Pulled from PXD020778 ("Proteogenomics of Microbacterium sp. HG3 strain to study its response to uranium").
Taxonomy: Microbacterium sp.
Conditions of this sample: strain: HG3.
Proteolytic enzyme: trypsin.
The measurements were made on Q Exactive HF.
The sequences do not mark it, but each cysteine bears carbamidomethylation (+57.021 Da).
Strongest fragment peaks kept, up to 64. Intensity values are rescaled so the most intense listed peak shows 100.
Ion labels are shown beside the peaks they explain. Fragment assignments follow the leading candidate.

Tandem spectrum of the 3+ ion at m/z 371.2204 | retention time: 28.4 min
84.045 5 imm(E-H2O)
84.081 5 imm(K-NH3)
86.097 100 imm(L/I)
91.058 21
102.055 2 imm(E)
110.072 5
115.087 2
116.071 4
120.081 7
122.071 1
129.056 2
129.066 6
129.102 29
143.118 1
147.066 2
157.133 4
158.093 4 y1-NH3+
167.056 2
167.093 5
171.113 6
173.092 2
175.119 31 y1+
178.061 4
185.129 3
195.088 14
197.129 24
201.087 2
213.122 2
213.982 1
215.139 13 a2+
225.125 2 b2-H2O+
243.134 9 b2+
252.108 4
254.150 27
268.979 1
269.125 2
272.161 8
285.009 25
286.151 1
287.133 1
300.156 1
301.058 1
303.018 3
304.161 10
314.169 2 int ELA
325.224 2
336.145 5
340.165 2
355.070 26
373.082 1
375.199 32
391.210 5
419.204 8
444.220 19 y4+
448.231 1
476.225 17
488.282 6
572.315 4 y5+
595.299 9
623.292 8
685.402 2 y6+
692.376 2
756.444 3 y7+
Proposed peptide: IELALKPGDR (very strong)
PTMs: none; Formula: C49H86N14O15; Calculated mass: 1110.6397 Da; Bond coverage: 6 of 9; Neutral mass: 1110.639 Da; Residues the ladder does not order: I1-E2, P7-D9